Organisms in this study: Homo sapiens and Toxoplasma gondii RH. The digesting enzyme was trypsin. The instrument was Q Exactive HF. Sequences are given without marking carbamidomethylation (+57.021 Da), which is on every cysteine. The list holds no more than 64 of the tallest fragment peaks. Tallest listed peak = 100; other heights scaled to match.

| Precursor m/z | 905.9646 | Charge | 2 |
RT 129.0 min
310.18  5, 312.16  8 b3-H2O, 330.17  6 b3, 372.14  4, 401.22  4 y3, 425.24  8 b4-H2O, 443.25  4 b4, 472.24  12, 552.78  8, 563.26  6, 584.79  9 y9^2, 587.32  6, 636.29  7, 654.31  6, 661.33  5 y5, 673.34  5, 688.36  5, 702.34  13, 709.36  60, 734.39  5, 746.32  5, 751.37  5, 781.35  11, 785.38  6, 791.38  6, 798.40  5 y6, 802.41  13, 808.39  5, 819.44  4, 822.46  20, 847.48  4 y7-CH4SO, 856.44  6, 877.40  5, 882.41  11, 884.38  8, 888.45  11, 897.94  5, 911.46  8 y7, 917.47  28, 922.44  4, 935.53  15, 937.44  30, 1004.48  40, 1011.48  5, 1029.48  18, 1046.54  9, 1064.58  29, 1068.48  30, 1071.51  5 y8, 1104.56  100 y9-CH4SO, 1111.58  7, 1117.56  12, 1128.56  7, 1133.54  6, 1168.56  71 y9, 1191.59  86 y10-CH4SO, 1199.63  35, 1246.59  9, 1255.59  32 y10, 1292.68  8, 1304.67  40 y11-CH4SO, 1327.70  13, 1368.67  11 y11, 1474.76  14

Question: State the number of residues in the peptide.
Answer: It has 15 residues.

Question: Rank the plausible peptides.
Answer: {"EVTLLSPCLHM(+15.99)LPER": "99%"}

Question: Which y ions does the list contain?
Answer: y3, y5, y6, y7, y8, y9, y10 and y11.